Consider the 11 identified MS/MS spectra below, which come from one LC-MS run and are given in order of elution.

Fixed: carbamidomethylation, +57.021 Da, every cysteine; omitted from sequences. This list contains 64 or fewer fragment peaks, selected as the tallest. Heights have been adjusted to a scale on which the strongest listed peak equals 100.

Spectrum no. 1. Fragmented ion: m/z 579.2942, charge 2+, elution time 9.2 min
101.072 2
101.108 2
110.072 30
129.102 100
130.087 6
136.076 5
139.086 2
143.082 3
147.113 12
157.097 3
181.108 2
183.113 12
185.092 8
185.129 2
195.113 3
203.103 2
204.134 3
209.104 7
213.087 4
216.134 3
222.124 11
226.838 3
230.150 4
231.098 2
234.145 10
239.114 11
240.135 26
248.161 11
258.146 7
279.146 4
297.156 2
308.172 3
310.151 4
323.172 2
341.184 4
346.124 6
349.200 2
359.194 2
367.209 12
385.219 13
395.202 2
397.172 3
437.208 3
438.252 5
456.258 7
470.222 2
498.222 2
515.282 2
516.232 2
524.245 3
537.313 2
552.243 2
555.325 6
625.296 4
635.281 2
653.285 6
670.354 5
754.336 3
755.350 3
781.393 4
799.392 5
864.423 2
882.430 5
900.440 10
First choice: EKTEDVAHTK
Reliability: 0.99
Elemental formula: C48H80N14O19 | Mass error: +1.2 ppm | Matched intensity: 74% | Source protein: Isocitrate dehydrogenase (NAD(+)) 3 non-catalytic subunit gamma, isoform A (Idh3g, Q8MT18) | Taxon: Drosophila melanogaster
Peak identities: K immonium at 101.108, H immonium at 110.072, y1-H2O at 129.102, y1-NH3 at 130.087, y1 at 147.113, internal AH-CO at 181.108, internal TE-CO at 203.103, internal AH at 209.104, internal TE-H2O at 213.087, a2 at 230.150, internal TE at 231.098, internal HT at 239.114, b2-H2O at 240.135, y2 at 248.161, b2 at 258.146, internal VAH at 308.172, internal AHT at 310.151, b3-H2O at 341.184, internal TED at 346.124, b3 at 359.194, y3-H2O at 367.209, y3 at 385.219, y4-H2O at 438.252, y4 at 456.258, b4-H2O at 470.222, y5-H2O at 537.313, y5 at 555.325, y6 at 670.354, b7-H2O at 755.350, y7-H2O at 781.393, y7 at 799.392, y8-H2O at 882.430, y8 at 900.440

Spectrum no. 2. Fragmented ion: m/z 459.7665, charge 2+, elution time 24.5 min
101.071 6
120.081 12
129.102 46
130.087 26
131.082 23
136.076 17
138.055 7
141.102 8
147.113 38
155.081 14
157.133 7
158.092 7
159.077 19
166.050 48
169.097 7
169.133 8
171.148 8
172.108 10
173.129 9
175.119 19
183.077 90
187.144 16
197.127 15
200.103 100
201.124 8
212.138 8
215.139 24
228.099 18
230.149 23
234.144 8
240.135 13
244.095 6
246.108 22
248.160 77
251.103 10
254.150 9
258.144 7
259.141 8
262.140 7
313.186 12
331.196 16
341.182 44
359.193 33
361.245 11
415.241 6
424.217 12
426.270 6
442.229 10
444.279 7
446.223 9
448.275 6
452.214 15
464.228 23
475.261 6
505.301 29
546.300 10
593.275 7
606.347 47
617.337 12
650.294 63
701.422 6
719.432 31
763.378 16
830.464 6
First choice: AQLTGSITK
Reliability: 0.99
Elemental formula: C39H71N11O14 | Mass error: +0.3 ppm | Matched intensity: 62%
Peak identities: Q immonium at 101.071, y1-H2O at 129.102, y1-NH3 at 130.087, internal TG-CO at 131.082, y1 at 147.113, internal TG at 159.077, a2 at 172.108, internal SI-CO at 173.129, b2-NH3 at 183.077, internal LT-CO at 187.144, internal LT-H2O at 197.127, b2 at 200.103, internal SI at 201.124, internal LT at 215.139, internal TGS-H2O at 228.099, y2-H2O at 230.149, internal GSI-H2O at 240.135, internal TGS at 246.108, y2 at 248.160, internal GSI at 258.144, b3 at 313.186, internal LTGS at 359.193, y3 at 361.245, y8-H2O^2 at 415.241, y4 at 448.275, y5 at 505.301, y6 at 606.347, y7-H2O at 701.422, y7 at 719.432, y8-NH3 at 830.464

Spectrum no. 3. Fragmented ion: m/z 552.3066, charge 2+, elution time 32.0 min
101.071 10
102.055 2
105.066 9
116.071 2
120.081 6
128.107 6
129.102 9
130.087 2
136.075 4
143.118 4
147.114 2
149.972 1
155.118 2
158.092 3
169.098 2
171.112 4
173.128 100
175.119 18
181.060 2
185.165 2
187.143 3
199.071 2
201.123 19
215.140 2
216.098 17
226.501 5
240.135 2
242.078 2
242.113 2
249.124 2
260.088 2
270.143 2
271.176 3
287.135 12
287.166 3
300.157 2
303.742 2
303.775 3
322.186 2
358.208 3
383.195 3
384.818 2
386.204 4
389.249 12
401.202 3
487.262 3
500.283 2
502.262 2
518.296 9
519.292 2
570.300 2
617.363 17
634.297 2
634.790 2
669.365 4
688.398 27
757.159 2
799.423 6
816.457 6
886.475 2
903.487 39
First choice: TVSQAVETIR
Reliability: 0.99
Elemental formula: C46H82N14O17 | Mass error: +0.4 ppm | Matched intensity: 76%
Peak identities: Q immonium at 101.071, E immonium at 102.055, internal AV-CO at 143.118, y1-NH3 at 158.092, internal AV at 171.112, a2 at 173.128, y1 at 175.119, internal TI-CO at 187.143, b2 at 201.123, internal TI at 215.140, internal SQ at 216.098, b3-H2O at 270.143, y2-NH3 at 271.176, internal SQA at 287.135, internal AVE at 300.157, internal VSQA at 386.204, y3 at 389.249, internal AVET at 401.202, y4-H2O at 500.283, y4 at 518.296, y5 at 617.363, y6 at 688.398, y7-NH3 at 799.423, y7 at 816.457, y8 at 903.487

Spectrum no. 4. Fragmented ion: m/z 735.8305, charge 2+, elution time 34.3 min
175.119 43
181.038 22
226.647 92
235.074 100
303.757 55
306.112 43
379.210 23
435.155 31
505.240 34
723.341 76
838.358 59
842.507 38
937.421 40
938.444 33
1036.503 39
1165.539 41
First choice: M[Oxidation]SAEVVDSNPYSR
Reliability: 0.99
Elemental formula: C60H95N17O24S | Mass error: +0.5 ppm | Matched intensity: 66% | Source protein: Ubiquitin-like modifier-activating enzyme 5 (Uba5, Q9VYY3) | Taxon: Drosophila melanogaster
Peak identities: y1 at 175.119, b2 at 235.074, b3 at 306.112, b4 at 435.155, y4-NH3 at 505.240, y6 at 723.341, y7 at 838.358, y8 at 937.421, y9 at 1036.503, y10 at 1165.539

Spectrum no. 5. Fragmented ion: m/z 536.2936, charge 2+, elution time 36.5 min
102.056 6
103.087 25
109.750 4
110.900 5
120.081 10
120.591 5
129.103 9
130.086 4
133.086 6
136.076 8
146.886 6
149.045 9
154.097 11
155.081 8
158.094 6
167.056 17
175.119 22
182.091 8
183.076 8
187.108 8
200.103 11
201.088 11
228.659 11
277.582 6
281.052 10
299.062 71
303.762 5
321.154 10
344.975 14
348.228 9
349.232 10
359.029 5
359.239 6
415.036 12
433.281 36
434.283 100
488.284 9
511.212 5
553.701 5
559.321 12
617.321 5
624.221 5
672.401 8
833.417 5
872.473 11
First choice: QAAELAEIAR
Reliability: 0.99
Elemental formula: C45H78N14O16 | Mass error: +0.6 ppm | Matched intensity: 17% | Source protein: Uncharacterized protein CG45076 (CG45076, C0HK92) | Taxon: Drosophila melanogaster
Peak identities: E immonium at 102.056, y1-NH3 at 158.094, y1 at 175.119, b2-H2O at 182.091, b2-NH3 at 183.076, b2 at 200.103, y3 at 359.239, y4 at 488.284, y5 at 559.321, y6 at 672.401

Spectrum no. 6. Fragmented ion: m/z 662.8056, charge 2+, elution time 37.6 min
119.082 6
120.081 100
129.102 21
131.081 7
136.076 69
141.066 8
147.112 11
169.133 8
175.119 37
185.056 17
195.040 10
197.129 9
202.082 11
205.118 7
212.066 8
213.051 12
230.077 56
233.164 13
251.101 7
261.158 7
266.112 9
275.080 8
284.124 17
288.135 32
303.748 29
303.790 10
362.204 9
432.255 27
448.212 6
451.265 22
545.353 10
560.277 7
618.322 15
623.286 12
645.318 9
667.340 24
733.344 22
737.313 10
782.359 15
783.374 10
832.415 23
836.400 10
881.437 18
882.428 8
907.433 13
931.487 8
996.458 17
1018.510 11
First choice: DNVDVDTDYIR
Reliability: 0.99
Elemental formula: C55H85N15O23 | Mass error: +1.8 ppm | Matched intensity: 35%
Peak identities: Y immonium at 136.076, y1 at 175.119, a2 at 202.082, b2-H2O at 212.066, b2-NH3 at 213.051, b2 at 230.077, y3 at 451.265, y5 at 667.340, y6 at 782.359, y7 at 881.437, y8 at 996.458

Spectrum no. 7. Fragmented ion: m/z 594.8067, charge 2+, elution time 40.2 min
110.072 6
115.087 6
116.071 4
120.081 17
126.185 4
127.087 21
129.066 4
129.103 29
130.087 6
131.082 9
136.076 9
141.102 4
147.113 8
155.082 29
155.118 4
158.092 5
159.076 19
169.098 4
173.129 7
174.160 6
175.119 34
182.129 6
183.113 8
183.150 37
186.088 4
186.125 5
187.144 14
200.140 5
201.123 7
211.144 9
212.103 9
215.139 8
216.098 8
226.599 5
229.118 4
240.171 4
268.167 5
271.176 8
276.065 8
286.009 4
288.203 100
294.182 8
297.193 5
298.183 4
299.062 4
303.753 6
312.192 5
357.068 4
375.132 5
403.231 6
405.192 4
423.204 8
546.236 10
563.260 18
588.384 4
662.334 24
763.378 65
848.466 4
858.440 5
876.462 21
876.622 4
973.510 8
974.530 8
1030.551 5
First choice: TGGPLTVCDIR
Reliability: 0.99
Elemental formula: C49H85N15O17S | Mass error: +1.7 ppm | Matched intensity: 72%
Peak identities: internal GP-CO at 127.087, a2 at 131.082, internal GP at 155.082, y1-NH3 at 158.092, b2 at 159.076, internal TV-CO at 173.129, y1 at 175.119, internal TV-H2O at 183.113, internal PL-CO at 183.150, internal LT-CO at 187.144, internal TV at 201.123, internal PL at 211.144, internal GGP at 212.103, internal LT at 215.139, b3 at 216.098, internal DI at 229.118, internal GPL at 268.167, y2-NH3 at 271.176, internal CD at 276.065, y2 at 288.203, internal PLT-H2O at 294.182, internal PLT at 312.192, internal VCD at 375.132, y3 at 403.231, y4-NH3 at 546.236, y4 at 563.260, y5 at 662.334, y6 at 763.378, y7-H2O at 858.440, y7 at 876.462, y8 at 973.510

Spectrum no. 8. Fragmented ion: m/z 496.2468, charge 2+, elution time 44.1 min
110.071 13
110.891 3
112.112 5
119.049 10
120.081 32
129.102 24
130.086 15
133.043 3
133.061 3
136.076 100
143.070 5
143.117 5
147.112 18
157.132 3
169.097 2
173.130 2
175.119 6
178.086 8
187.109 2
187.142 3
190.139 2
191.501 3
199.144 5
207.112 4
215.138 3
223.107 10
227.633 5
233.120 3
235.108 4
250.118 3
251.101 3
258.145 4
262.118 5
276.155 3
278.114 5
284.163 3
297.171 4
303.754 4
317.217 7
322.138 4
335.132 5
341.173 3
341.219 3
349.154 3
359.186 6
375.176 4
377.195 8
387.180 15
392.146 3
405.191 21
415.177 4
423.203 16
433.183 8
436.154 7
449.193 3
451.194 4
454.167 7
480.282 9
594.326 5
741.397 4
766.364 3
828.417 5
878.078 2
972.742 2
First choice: YSFNYGIK
Reliability: 0.99
Elemental formula: C48H66N10O13 | Mass error: -2.1 ppm | Matched intensity: 52% | Source protein: GEO11286p1 (CG7072, Q5U126) | Taxon: Drosophila melanogaster
Peak identities: F immonium at 120.081, y1-H2O at 129.102, y1-NH3 at 130.086, Y immonium at 136.076, y1 at 147.112, internal SF-CO at 207.112, a2 at 223.107, internal SF at 235.108, internal NY-CO at 250.118, b2 at 251.101, internal FN at 262.118, internal NY at 278.114, y3 at 317.217, internal NYG at 335.132, y4 at 480.282, y5 at 594.326, y6 at 741.397, y7 at 828.417

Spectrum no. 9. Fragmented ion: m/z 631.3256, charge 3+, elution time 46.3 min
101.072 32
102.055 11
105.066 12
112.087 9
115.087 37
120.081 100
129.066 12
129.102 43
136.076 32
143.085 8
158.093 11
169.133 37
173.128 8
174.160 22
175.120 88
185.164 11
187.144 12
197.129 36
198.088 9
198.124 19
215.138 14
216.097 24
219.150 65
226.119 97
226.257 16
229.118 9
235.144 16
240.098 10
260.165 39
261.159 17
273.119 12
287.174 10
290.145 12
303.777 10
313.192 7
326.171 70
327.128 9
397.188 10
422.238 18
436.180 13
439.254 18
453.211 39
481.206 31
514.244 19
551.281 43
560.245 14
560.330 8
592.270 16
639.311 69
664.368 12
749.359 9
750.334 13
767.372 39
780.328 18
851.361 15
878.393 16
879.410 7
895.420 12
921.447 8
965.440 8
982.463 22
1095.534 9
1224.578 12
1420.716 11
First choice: FVPQPVEISQQSVYDR
Reliability: 0.99
Elemental formula: C85H130N22O27 | Mass error: +3.9 ppm | Matched intensity: 54% | Source protein: Bent, isoform F (bt, D1YSG0) | Taxon: Drosophila melanogaster
Peak identities: Q immonium at 101.072, E immonium at 102.055, R-NH3 immonium at 112.087, F immonium at 120.081, Y immonium at 136.076, y1-NH3 at 158.093, y1 at 175.120, a2 at 219.150, y2-NH3 at 273.119, y2 at 290.145, internal PVE at 326.171, internal VPQP at 422.238, y3-NH3 at 436.180, internal PVEI at 439.254, y3 at 453.211, internal PQPVE at 551.281, y5 at 639.311, internal PQPVEI at 664.368, y6-H2O at 749.359, y6-NH3 at 750.334, y6 at 767.372, y7-NH3 at 878.393, y7 at 895.420, y8-NH3 at 965.440, y8 at 982.463, y9 at 1095.534, y10 at 1224.578, y12 at 1420.716

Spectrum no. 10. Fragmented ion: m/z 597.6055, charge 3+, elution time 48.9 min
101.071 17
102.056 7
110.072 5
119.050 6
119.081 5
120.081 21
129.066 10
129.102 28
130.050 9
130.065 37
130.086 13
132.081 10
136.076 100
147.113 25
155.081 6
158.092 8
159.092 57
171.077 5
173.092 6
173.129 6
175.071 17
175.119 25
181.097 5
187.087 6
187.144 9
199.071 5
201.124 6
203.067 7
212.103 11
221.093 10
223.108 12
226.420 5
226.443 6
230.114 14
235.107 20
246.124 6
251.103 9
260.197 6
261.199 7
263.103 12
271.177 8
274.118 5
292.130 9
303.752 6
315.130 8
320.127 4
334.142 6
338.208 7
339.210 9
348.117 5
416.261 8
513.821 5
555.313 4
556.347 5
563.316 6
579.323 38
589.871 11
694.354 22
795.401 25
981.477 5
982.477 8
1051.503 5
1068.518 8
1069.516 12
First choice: DSYGATQSWTDYQLR
Reliability: 0.99
Elemental formula: C78H111N21O28 | Mass error: +2.2 ppm | Matched intensity: 56%
Peak identities: Q immonium at 101.071, internal GA at 129.066, Y immonium at 136.076, internal AT-H2O at 155.081, y1-NH3 at 158.092, W immonium at 159.092, internal AT at 173.092, a2 at 175.071, y1 at 175.119, b2 at 203.067, internal TQ-H2O at 212.103, internal YG at 221.093, internal SY-CO at 223.108, internal TQ at 230.114, internal SW-CO at 246.124, internal SY at 251.103, y2-NH3 at 271.177, internal SW at 274.118, internal YQ at 292.130, b3-H2O at 348.117, y3 at 416.261, y4 at 579.323, y5 at 694.354, y6 at 795.401, y7 at 981.477, y8-NH3 at 1051.503, y8 at 1068.518

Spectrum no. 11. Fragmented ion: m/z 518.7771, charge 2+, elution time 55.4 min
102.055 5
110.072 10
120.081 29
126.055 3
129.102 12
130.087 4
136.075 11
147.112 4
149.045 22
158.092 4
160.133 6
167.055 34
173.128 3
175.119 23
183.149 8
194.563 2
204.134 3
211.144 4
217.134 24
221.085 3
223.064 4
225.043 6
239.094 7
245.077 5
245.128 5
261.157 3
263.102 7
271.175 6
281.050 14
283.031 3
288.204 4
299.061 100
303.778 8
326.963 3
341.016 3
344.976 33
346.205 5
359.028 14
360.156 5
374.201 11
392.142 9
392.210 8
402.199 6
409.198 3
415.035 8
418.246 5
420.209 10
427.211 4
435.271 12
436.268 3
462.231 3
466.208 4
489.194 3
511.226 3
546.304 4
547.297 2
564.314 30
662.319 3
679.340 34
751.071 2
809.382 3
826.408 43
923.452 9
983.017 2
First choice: LPFDEFLR
Reliability: 0.99
Elemental formula: C50H73N11O13 | Mass error: +0.7 ppm | Matched intensity: 35% | Source protein: Neither inactivation nor afterpotential protein C (ninaC, P10676) | Taxon: Drosophila melanogaster
Peak identities: E immonium at 102.055, F immonium at 120.081, y1-NH3 at 158.092, y1 at 175.119, a2 at 183.149, b2 at 211.144, y2-NH3 at 271.175, y2 at 288.204, internal PFD at 360.156, internal FDE at 392.142, y3-NH3 at 418.246, y3 at 435.271, y7^2 at 462.231, internal PFDE at 489.194, y4-H2O at 546.304, y4 at 564.314, y5-NH3 at 662.319, y5 at 679.340, y6-NH3 at 809.382, y6 at 826.408

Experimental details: Origin (species): Drosophila melanogaster. Sample conditions: extract: affinity pull-down. Peptides were produced with trypsin as the protease. Mass spectrometer: Q Exactive. Fragmentation method: HCD.